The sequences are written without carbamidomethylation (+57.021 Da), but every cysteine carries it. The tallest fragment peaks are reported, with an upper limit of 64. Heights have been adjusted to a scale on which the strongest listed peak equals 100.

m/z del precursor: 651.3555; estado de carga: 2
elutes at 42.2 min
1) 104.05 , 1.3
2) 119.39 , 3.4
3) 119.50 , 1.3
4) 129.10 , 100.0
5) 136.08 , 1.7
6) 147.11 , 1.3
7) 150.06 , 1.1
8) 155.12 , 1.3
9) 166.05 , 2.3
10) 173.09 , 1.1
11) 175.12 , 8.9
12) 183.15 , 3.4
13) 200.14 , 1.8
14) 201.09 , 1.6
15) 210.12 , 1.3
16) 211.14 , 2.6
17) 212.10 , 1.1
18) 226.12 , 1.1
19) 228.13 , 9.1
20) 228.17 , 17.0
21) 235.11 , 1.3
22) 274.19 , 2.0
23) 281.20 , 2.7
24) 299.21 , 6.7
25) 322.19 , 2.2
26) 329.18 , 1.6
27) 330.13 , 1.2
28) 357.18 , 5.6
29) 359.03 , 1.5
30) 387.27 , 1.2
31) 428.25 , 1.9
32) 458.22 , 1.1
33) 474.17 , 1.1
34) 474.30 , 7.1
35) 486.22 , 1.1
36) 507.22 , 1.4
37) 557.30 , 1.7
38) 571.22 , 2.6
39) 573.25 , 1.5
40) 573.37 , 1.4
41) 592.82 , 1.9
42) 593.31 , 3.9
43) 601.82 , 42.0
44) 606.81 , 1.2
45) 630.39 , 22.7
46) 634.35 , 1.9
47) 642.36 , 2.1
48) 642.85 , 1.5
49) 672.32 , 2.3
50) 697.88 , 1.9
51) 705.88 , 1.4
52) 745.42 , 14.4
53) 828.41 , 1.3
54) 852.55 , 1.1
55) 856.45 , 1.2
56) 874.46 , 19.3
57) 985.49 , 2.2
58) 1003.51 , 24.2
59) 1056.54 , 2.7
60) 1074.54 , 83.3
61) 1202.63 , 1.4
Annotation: 1074.54 (y10), 601.82 (y11 2+), 1003.51 (y9), 630.39 (y6), 874.46 (y8), 228.17 (b2), 745.42 (y7), 175.12 (y1), 474.30 (y4), 299.21 (b3), 593.31 (y11-NH3 2+), 281.20 (b3-H2O), 1056.54 (y10-H2O), 211.14 (b2-NH3), 672.32 (b6), 985.49 (y9-H2O), 642.36 (precursor-H2O 2+), 274.19 (y2), 428.25 (b4), 592.82 (y11-H2O 2+), 200.14 (int KA), 557.30 (b5), 201.09 (int AE), 329.18 (int KAE), 642.85 (precursor-NH3 2+), 1202.63 (y11), 573.37 (y5), 828.41 (b8), 387.27 (y3), 330.13 (int AEE), 856.45 (y8-H2O), 173.09 (int AE-CO), 458.22 (b9 2+)
Call: VKAEEDGVSLVR 99%
PTMs: none
Formula: C55H96N16O20
Calculated mass: 1300.6987 Da
Intensity explained: 65%
Backbone bonds with an ion: 11 of 11
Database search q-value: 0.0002

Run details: The sample comes from Segatella baroniae B14. Protein digestion was performed with trypsin. Tandem mass spectra were obtained on Q Exactive HF by means of HCD fragmentation.